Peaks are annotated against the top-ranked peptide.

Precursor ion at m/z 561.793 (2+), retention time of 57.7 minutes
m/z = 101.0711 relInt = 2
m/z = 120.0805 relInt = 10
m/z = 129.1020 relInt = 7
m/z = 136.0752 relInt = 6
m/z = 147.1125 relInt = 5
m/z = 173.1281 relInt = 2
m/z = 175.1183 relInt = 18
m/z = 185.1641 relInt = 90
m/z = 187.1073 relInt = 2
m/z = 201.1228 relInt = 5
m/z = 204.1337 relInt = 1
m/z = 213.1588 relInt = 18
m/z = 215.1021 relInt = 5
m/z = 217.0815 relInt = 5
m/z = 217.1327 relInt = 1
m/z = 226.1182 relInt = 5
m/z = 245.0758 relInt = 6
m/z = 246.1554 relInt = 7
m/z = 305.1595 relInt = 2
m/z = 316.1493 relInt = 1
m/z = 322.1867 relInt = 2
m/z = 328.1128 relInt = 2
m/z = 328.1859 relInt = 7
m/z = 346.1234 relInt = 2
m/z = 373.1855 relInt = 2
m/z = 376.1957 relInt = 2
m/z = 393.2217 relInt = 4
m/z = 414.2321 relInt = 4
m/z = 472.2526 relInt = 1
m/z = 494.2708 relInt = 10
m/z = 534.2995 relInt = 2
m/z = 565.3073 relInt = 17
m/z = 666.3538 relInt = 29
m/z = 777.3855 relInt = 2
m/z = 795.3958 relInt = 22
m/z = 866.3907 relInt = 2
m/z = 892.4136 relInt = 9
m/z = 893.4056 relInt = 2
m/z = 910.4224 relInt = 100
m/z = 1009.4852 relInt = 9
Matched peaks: y(1) (175.1183); y(2) (322.1867); y(3) (393.2217); y(4) (494.2708); y(5) (565.3073); y(6) (666.3538); y(7) (795.3958); y(8) (910.4224); y(9) (1009.4852); b(2) (213.1588); b(3) (328.1859); y(2)-17 (305.1595); y(3)-17 (376.1957); y(7)-18 (777.3855); y(8)-18 (892.4136); a(2) (185.1641); internal-VN[+0.9840]-28 (187.1073); internal-VN[+0.9840] (215.1021); internal-N[+0.9840]E-28 (217.0815); internal-N[+0.9840]E (245.0758); internal-N[+0.9840]ET-18 (328.1128); internal-N[+0.9840]ET (346.1234); immonium F (120.0805)
Match: LVN[+0.9840]ETATAFR
Probability correct: 99%
Modifications: deamidation on N3; Elemental formula: C49H79N13O17; Bonds covered: 9 of 9; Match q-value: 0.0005; Organism: Stylophora pistillata; Precursor neutral mass: 1121.571 Da; Order not shown by the fragments: none

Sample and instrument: Enzyme: trypsin. The instrument used was Q Exactive HF.